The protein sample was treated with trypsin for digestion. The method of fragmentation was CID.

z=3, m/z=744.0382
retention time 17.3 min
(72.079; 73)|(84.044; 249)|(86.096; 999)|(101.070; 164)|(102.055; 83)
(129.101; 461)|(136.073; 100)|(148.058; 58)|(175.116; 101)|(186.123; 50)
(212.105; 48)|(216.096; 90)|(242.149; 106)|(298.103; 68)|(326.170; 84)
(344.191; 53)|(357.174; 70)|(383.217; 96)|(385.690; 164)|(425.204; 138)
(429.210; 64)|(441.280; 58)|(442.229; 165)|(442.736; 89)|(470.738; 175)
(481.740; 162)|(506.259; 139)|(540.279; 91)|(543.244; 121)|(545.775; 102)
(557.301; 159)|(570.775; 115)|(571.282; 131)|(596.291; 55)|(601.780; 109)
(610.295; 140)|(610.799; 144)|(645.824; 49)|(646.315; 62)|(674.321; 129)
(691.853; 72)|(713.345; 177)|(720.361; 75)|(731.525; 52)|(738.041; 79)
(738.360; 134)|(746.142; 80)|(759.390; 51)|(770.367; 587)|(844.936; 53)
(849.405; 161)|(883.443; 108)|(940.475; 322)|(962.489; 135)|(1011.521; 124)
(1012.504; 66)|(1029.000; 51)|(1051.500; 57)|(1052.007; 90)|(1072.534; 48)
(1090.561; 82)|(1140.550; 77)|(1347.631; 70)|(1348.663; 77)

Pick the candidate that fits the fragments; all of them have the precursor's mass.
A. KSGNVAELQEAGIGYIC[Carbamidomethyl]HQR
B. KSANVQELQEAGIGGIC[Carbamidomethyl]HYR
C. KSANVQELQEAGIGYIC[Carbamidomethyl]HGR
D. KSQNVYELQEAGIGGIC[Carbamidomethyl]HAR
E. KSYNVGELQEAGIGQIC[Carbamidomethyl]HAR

(D)

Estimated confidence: firm, 99%
Peak assignments: 175.12 (y1), 383.22 (y3), 543.24 (y4), 713.35 (y6), 357.17 (y6(2+)), 770.37 (y7), 385.69 (y7(2+)), 883.44 (y8), 442.23 (y8(2+)), 940.48 (y9), 470.74 (y9(2+)), 1011.52 (y10), 506.26 (y10(2+)), 1140.55 (y11), 570.78 (y11(2+)), 1051.50 (y19(2+)), 344.19 (b3), 557.30 (b5), 720.36 (b6), 849.41 (b7), 425.20 (b7(2+)), 962.49 (b8), 481.74 (b8(2+)), 1090.56 (b9), 545.78 (b9(2+)), 610.30 (b10(2+)), 645.82 (b11(2+)), 1347.63 (b12), 674.32 (b12(2+)), 759.39 (b14(2+)), 540.28 (b5-NH3), 1072.53 (b9-H2O), 601.78 (b10-NH3(2+)), 738.04 (parent-H2O(3+)), 738.36 (parent-NH3(3+)), 216.10 (SQ internal), 242.15 (LQ internal), 72.08 (V immonium), 84.04 (E-H2O immonium), 86.10 (L/I immonium), 101.07 (Q immonium), 102.06 (E immonium), 136.07 (Y immonium), 610.80 (b10(2+)+i), 1052.01 (y19(2+)+i)